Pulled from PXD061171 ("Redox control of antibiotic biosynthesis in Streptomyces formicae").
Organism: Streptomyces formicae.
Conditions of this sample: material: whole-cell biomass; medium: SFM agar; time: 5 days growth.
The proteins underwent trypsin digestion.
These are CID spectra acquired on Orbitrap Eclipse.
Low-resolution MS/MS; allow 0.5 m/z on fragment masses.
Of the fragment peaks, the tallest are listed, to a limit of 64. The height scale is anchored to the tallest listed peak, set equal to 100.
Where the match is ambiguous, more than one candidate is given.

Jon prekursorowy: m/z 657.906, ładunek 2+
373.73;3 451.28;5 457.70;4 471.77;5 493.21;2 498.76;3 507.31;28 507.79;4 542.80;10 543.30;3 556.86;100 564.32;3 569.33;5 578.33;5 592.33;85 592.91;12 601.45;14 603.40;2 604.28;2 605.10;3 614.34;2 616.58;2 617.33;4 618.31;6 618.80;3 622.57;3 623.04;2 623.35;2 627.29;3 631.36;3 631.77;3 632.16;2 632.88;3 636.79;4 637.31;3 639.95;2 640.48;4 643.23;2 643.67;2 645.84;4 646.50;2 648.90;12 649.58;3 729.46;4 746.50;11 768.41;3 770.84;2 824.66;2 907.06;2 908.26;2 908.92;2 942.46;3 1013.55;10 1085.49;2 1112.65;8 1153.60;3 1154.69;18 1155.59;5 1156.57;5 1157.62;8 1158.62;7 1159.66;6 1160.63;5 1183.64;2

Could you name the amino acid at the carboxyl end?
The residue is leucine or isoleucine (L/I).

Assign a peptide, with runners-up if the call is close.
[TMTpro]-RVGEPVAVAL
Confidence: very strong
Next best: none

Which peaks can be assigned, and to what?
b7 2+ at 507.31; b2-NH3 at 543.30; b8 2+ at 556.86; y6 at 569.33; b9 2+ at 592.33; b3 at 617.33; p-H2O 2+ at 648.90; b4-NH3 at 729.46; b4 at 746.50; b6 at 942.46; b7 at 1013.55; b8 at 1112.65; b9 at 1183.64

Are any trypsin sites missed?
Missed cleavages: 1; C-terminal to R1.

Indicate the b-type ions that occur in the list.
b3, b4, b6, b7, b8 and b9.

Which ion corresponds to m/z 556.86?
The ion b8 2+ accounts for m/z 556.86: the first 8 residues (RVGEPVAV), charge 2+.

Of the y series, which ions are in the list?
y6.